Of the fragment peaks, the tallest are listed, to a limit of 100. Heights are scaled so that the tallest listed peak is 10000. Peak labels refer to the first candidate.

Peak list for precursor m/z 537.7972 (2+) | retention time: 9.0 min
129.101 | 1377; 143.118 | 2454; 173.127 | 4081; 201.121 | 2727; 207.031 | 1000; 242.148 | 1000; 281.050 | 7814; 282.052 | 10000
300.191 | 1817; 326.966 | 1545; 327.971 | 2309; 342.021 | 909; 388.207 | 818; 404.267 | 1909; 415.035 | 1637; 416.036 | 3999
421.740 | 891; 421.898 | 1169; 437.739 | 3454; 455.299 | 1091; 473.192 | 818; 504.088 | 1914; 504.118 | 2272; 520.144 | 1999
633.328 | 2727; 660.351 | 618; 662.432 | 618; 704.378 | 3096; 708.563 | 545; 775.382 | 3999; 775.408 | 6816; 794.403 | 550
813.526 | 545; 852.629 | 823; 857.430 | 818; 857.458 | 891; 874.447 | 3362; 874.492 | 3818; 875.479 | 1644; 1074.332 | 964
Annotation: {"y3 +TKR": 404.267, "y5 +ND": 633.328, "y6 +A": 704.378, "y7 +A": 775.408, "y7^2": 388.207, "y8^2 +V": 437.739, "b2 +TV": 201.121, "b3 +V": 300.191, "y8-NH3": 857.458, "a2": 173.127, "int(VAA)": 242.148}
Likeliest peptide: TVVAANDTKR
Confidence in the match: high
Molecular formula: C44H79N15O16
Monoisotopic mass: 1073.5829 Da
Error: -2.9 ppm
Share of listed intensity explained: 32%
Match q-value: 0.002
Protein match: Large ribosomal subunit protein bL35 (rpmI, P9WH91)
Protein positions: 48-57
Taxon: Mycobacterium tuberculosis
Measured neutral mass: 1073.580 Da
Stretches of unproven order: T1-V2, N6-D7, T8-R10

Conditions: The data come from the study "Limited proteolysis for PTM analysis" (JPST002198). The proteins had been digested by trypsin. Mass spectrometer used: TripleTOF 5600.